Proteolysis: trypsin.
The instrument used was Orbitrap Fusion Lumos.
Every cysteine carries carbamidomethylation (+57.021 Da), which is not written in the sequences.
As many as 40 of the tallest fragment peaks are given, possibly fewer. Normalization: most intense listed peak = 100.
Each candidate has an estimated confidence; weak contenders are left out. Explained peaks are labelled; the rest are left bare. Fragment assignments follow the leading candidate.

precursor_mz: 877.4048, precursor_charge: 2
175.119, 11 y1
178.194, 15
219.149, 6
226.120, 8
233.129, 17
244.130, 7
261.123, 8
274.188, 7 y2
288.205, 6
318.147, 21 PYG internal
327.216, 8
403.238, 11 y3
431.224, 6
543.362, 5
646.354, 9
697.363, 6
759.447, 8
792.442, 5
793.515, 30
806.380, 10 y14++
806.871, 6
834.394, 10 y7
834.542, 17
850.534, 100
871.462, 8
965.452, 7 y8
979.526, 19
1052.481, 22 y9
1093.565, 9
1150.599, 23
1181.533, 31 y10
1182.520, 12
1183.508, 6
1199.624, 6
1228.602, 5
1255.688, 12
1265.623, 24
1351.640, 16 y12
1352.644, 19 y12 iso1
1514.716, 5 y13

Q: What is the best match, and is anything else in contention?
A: AAPYGIESMSQDTEVR, confident

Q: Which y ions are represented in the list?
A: y1, y2, y3, y7, y8, y9, y10, y12, y13 and y14.

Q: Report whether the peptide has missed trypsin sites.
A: The peptide contains none.